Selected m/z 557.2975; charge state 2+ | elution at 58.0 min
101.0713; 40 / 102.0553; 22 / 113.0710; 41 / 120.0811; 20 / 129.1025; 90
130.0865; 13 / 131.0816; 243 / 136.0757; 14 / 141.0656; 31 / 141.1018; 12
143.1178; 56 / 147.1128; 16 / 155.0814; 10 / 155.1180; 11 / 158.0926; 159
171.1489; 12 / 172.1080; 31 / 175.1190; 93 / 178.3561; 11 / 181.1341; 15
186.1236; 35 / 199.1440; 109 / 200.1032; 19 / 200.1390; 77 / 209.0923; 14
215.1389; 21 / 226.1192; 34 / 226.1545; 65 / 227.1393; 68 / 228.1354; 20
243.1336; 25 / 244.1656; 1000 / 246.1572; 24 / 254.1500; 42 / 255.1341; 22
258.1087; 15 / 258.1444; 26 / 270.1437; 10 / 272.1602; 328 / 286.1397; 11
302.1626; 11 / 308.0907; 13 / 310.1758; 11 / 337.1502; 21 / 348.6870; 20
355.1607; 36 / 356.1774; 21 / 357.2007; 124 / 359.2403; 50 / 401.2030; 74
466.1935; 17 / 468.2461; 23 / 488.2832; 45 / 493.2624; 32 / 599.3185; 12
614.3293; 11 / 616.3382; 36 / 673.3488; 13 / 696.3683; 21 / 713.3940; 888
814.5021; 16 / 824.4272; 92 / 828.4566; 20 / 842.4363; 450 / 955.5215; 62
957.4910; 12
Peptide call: [+57.0215]-TLEPQELAR (80%); something else (20%)
Neutral mass: 1112.580 Da
Fragment annotation:
175.1190: y1 +R
246.1572: y2 +A
359.2403: y3 +L
488.2832: y4 +E
616.3382: y5 +Q
713.3940: y6 +P
357.2007: y6(2+)
842.4363: y7 +E
955.5215: y8 +L
272.1602: b2 +[+57.0215]-TL
401.2030: b3 +E
158.0926: y1-17
599.3185: y5-17
696.3683: y6-17
348.6870: y6-17(2+)
824.4272: y7-18
254.1500: b2-18
131.0816: a1
244.1656: a2
215.1389: internal-LE-28
226.1192: internal-PQ
243.1336: internal-LE
258.1087: internal-QE
337.1502: internal-EPQ-18
355.1607: internal-EPQ
468.2461: internal-LEPQ
101.0713: immonium Q
102.0553: immonium E

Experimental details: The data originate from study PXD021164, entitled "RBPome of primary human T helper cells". Material from Homo sapiens was analysed. The study maps RNA-binding proteins (the RBPome) of primary T helper cells by UV crosslinking followed by oligo-dT RNA interactome capture and orthogonal organic phase separation. This human RNA interactome capture subset compares UV-crosslinked with non-crosslinked CD4+ T cell blasts cultured under TH0 conditions from separate donors, plus one induced regulatory T cell sample. The proteins were cleaved with trypsin. Instrument used: Q Exactive HF. Fragmentation used: HCD.